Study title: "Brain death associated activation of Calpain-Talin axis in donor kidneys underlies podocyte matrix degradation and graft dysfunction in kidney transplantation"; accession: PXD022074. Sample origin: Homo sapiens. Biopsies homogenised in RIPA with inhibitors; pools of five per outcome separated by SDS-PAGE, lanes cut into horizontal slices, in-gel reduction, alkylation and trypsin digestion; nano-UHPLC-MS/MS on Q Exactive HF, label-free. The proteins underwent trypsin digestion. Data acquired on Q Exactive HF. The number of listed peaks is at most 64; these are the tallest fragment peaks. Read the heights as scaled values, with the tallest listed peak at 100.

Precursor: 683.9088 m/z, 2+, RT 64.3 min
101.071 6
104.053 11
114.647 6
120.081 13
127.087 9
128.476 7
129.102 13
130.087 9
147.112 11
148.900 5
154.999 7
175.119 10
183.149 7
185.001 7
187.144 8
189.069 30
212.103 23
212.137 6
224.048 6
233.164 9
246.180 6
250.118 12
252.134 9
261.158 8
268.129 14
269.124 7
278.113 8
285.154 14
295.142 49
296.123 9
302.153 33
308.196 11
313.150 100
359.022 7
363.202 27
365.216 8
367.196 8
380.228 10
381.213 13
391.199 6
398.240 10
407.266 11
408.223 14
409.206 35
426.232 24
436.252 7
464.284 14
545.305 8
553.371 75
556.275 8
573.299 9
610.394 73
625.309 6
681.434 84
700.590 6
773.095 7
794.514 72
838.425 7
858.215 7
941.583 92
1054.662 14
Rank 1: [Delta:H(2)C(2)]-QGTIFLAGPPLVK [strong, 85%]
Modifications: an acetaldehyde adduct on the N-terminus | Calculated monoisotopic mass: 1365.8020 Da | Neutral mass: 1365.803 Da
Fragment assignments:
mz,ion
101.07,immonium Q
120.08,immonium F
127.09,a1
129.10,y1-H2O
130.09,y1-NH3
147.11,y1
212.10,b2
233.16,int. IF-CO
246.18,y2
252.13,int. GPP
261.16,int. IF
285.15,a3
295.14,b3-H2O
296.12,b3-NH3
308.20,int. PPL
313.15,b3
365.22,int. GPPL
398.24,a4
407.27,int. PPLV
408.22,b4-H2O
409.21,b4-NH3
426.23,b4
545.31,a5
553.37,y5
556.28,b5-NH3
573.30,b5
610.39,y6
681.43,y7
794.51,y8
941.58,y9
1054.66,y10